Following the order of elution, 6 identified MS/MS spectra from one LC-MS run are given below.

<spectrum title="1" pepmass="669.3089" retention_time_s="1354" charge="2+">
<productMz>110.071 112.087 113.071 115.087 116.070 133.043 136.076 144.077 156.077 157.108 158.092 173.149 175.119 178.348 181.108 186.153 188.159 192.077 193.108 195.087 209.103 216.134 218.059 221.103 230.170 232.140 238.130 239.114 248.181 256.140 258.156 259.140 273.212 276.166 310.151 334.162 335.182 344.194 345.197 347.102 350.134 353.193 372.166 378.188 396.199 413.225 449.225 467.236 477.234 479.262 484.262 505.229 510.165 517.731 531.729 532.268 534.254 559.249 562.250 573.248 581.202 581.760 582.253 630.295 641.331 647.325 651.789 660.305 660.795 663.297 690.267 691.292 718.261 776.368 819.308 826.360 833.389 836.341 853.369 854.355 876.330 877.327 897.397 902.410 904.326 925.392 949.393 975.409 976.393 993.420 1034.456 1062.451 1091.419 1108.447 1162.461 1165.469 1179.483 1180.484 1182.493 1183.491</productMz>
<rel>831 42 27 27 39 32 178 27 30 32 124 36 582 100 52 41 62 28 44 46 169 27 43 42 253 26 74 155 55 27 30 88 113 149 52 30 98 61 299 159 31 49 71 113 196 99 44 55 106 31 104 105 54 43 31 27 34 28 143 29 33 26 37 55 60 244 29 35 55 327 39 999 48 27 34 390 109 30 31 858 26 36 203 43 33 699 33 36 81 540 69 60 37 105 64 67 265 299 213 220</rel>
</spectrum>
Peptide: (+229.16)-DC(+57.02)GEYAHTR
Conf.: secure, 99%
Mass error: -0.0 ppm
Order taken from the database: none
Assigned peaks: 691.292 b4; 854.355 b5; 110.071 imm(H); 925.392 b6; 175.119 y1; 993.420 y8; 826.360 a5; 663.297 a4; 345.197 b1; 230.170 cleaved tag; 647.325 y5; 897.397 a6; 396.199 y3-NH3; 136.076 imm(Y); 209.103 internal AH; 347.102 internal C(+57.02)GE; 239.114 internal HT; 276.166 y2; 562.250 b3; 158.092 y1-NH3; 833.389 y7; 477.234 a2; 505.229 b2; 484.262 y4; 413.225 y3; 259.140 y2-NH3; 976.393 y8-NH3; 372.166 internal YAH; 1034.456 a7; 1062.451 b7; 467.236 y4-NH3; 660.795 precursor-NH3++; 630.295 y5-NH3; 510.165 internal C(+57.02)GEY; 310.151 internal AHT; 181.108 internal AH-CO; 218.059 internal C(+57.02)G; 221.103 internal HT-H2O; 112.087 imm(R-NH3); 582.253 b8++; 975.409 y8-H2O; 660.305 precursor-H2O++; 534.254 a3; 157.108 y1-H2O; 133.043 imm(C(cam)); 531.729 b7++; 350.134 internal GEY; 258.156 y2-H2O; 836.341 b5-H2O; 573.248 b8-H2O++; 776.368 y6

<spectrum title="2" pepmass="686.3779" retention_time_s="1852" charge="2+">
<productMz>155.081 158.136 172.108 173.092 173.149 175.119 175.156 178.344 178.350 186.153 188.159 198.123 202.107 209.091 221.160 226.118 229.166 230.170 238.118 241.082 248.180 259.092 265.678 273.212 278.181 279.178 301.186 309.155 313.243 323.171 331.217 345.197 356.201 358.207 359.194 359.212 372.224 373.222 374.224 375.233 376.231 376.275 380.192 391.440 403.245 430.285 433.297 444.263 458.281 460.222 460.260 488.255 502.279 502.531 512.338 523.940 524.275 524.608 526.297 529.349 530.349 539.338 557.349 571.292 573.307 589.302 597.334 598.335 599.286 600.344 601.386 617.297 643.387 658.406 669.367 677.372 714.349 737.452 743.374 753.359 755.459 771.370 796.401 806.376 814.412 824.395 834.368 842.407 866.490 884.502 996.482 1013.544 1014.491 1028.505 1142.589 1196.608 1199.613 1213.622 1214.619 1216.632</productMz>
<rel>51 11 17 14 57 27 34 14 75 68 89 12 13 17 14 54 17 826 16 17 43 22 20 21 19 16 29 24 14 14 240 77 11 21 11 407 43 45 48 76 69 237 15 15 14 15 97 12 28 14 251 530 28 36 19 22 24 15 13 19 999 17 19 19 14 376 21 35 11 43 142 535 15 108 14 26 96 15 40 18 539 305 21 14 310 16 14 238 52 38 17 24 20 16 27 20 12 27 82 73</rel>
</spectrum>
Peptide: (+229.16)-EEEPGAPGK(+229.16)
Conf.: secure, 99%
Mass error: -2.5 ppm
Order taken from the database: none
Assigned peaks: 530.349 y3; 230.170 cleaved tag; 755.459 y6; 617.297 b3; 488.255 b2; 359.212 b1; 589.302 a3; 814.412 a6; 771.370 b5; 460.260 a2; 331.217 a1; 842.407 b6; 376.275 y1; 601.386 y4; 658.406 y5; 433.297 y2; 714.349 b4; 226.118 internal PGA; 866.490 y7-H2O; 155.081 internal PG; 743.374 a5; 884.502 y7; 677.372 precursor-H2O++; 1013.544 y8; 259.092 internal EE; 512.338 y3-H2O; 753.359 b5-H2O; 996.482 b8; 241.082 internal EE-H2O; 824.395 b6-H2O; 380.192 internal PGAPG; 323.171 internal PGAP; 599.286 b3-H2O

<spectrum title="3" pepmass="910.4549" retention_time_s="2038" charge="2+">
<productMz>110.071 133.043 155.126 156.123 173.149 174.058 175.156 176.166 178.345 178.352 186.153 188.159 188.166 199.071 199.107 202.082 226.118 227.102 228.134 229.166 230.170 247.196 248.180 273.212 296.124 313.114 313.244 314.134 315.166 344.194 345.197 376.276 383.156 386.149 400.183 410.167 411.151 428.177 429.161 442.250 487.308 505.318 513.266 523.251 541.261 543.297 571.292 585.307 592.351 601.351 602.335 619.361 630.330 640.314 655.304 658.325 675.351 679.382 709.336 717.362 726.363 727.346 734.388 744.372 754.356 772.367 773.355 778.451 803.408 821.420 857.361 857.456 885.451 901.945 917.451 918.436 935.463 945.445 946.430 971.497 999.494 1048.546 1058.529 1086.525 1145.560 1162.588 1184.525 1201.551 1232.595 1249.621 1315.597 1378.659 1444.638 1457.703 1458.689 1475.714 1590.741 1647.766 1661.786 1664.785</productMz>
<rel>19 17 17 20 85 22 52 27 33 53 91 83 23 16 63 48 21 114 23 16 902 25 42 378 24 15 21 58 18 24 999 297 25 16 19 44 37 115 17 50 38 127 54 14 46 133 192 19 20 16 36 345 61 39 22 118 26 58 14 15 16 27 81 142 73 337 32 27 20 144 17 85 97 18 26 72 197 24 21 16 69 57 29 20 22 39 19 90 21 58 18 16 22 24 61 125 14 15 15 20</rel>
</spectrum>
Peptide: (+229.16)-DPESNINSDNEK(+229.16)
Conf.: secure, 99%
Mass error: -2.7 ppm
Order taken from the database: none
Assigned peaks: 345.197 b1; 230.170 cleaved tag; 619.361 y3; 772.367 b5; 376.276 y1; 935.463 y6; 571.292 b3; 821.420 y5; 744.372 a5; 543.297 a3; 505.318 y2; 1475.714 y11; 658.325 b4; 428.177 internal PESN; 227.102 internal PE; 885.451 b6; 1201.551 b9; 857.456 a6; 734.388 y4; 754.356 b5-H2O; 918.436 y6-NH3; 999.494 b7; 199.107 internal PE-CO; 630.330 a4; 1458.689 y11-NH3; 1249.621 y9; 314.134 internal PES; 1048.546 y7; 442.250 b2; 202.082 internal SN; 541.261 internal PESNI; 640.314 b4-H2O; 1162.588 y8; 487.308 y2-H2O; 602.335 y3-NH3; 1058.529 a8; 917.451 y6-H2O; 1457.703 y11-H2O; 296.124 internal PES-H2O; 228.134 internal NI; 1145.560 y8-NH3; 655.304 internal PESNIN; 1444.638 b11; 1232.595 y9-NH3; 803.408 y5-H2O; 1086.525 b8; 1184.525 b9-NH3; 1315.597 b10; 901.945 precursor-NH3++; 315.166 internal SNI; 601.351 y3-H2O; 1378.659 y10; 971.497 a7; 717.362 y4-NH3

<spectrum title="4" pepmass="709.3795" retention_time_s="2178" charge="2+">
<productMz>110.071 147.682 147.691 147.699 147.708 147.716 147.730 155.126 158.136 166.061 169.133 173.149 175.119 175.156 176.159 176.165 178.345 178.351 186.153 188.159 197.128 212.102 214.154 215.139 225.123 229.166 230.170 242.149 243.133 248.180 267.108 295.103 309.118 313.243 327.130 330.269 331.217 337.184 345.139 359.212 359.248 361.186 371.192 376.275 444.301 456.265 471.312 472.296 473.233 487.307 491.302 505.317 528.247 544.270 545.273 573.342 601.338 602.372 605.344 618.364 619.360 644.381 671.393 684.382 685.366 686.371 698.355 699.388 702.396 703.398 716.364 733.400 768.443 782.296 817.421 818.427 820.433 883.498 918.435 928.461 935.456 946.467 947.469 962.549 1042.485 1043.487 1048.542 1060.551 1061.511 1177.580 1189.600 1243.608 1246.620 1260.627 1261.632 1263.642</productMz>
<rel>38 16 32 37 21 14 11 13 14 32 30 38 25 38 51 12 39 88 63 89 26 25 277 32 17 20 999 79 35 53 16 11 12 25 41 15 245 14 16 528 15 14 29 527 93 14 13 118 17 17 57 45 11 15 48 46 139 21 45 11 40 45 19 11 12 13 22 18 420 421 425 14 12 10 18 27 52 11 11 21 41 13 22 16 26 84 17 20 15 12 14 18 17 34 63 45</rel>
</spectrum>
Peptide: (+229.16)-EIEDPNDK(+229.16)
Conf.: secure, 99%
Mass error: -4.1 ppm
Order taken from the database: none
Assigned peaks: 230.170 cleaved tag; 359.212 b1; 376.275 y1; 716.364 b4; 702.396 y4; 331.217 a1; 601.338 b3; 472.296 b2; 444.301 a2; 491.302 y2; 573.342 a3; 605.344 y3; 327.130 internal DPN; 243.133 internal IE; 215.139 internal IE-CO; 1042.485 b7; 212.102 internal PN; 698.355 b4-H2O; 928.461 y6-H2O; 817.421 y5; 225.123 internal IE-H2O; 359.248 y1-NH3; 946.467 y6; 685.366 y4-NH3; 684.382 y4-H2O

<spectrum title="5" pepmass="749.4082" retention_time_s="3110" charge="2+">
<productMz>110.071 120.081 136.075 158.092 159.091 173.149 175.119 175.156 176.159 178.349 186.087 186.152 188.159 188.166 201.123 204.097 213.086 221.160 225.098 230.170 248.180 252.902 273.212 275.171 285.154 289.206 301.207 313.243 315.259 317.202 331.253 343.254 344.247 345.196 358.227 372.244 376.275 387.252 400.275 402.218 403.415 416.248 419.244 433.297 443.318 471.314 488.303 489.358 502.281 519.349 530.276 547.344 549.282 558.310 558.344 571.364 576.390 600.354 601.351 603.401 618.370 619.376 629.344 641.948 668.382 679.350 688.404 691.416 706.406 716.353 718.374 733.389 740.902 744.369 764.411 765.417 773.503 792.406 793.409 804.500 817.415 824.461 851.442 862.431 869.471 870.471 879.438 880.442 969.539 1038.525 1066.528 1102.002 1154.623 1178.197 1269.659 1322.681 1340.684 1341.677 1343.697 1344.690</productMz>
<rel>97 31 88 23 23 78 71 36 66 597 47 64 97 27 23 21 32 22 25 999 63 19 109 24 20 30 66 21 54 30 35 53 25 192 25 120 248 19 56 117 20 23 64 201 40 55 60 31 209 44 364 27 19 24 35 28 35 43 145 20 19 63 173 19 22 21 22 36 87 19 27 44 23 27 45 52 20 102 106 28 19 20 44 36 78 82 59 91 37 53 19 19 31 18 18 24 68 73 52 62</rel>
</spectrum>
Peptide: (+229.16)-DGQVYSWGK(+229.16)
Conf.: secure, 99%
Mass error: -0.7 ppm
Order taken from the database: none
Assigned peaks: 230.170 cleaved tag; 530.276 b3; 376.275 y1; 502.281 a3; 433.297 y2; 345.196 b1; 629.344 b4; 601.351 a4; 402.218 b2; 792.406 b5; 136.075 imm(Y); 706.406 y4; 870.471 y5 isotope; 869.471 y5; 619.376 y3; 879.438 b6; 764.411 a5; 851.442 a6; 317.202 a1; 159.091 imm(W); 285.154 internal GQV

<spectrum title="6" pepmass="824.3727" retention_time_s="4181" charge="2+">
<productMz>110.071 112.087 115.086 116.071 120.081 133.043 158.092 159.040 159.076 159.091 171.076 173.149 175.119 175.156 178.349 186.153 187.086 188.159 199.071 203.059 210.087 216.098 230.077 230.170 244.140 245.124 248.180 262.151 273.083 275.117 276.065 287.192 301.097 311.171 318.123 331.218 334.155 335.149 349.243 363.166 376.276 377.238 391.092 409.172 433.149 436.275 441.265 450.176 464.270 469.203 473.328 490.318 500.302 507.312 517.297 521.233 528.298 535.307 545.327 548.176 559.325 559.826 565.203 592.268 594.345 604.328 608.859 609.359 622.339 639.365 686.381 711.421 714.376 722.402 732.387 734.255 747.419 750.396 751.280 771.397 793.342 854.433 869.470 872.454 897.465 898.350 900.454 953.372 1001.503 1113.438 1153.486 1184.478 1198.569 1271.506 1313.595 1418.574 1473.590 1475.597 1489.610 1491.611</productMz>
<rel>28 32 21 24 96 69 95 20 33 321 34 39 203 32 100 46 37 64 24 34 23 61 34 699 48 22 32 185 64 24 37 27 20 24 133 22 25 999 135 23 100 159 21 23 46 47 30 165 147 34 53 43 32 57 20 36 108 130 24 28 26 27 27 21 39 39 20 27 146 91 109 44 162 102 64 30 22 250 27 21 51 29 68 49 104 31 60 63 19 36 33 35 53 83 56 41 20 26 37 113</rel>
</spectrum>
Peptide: (+229.16)-FSASQFWDDC(+57.02)R
Conf.: secure, 99%
Mass error: -2.5 ppm
Order taken from the database: none
Assigned peaks: 335.149 y2; 230.170 cleaved tag; 159.091 imm(W); 750.396 b5; 175.119 y1; 450.176 y3; 377.238 b1; 464.270 b2; 622.339 b4; 349.243 a1; 318.123 y2-NH3; 535.307 b3; 897.465 b6; 722.402 a5; 120.081 imm(F); 158.092 y1-NH3; 1271.506 y10; 133.043 imm(C(cam)); 869.470 a6; 732.387 b5-H2O; 216.098 internal SQ; 507.312 a3; 1313.595 b9; 1198.569 b8; 436.275 a2; 433.149 y3-NH3; 594.345 a4; 604.328 b4-H2O; 276.065 internal DC(+57.02); 1113.438 y8; 1184.478 y9; 159.076 internal SA; 112.087 imm(R-NH3); 898.350 y6; 734.255 y5-NH3; 548.176 y4-NH3; 751.280 y5; 565.203 y4; 334.155 internal FW; 363.166 internal SQF; 391.092 internal DDC(+57.02); 517.297 b3-H2O

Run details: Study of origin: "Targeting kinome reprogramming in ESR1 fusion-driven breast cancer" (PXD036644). Species in the dataset: Homo sapiens and Mus musculus. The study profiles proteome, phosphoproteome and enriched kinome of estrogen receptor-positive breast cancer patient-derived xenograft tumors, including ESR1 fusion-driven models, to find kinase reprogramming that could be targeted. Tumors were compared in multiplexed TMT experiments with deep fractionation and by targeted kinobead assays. Cryo-pulverized tumors lysed in 8M urea, LysC/trypsin digested, TMT11 labelled, high-pH RP fractionated (96 to 25 fractions); Fe-NTA phosphopeptide enrichment; Easy-nLC 1200 with Orbitrap Fusion Lumos, HCD. Conditions of this sample: material: patient-derived xenograft tumor; clinical group: ER-positive breast cancer; fraction: 05. Digestion was done with trypsin. Fragmentation mode: HCD.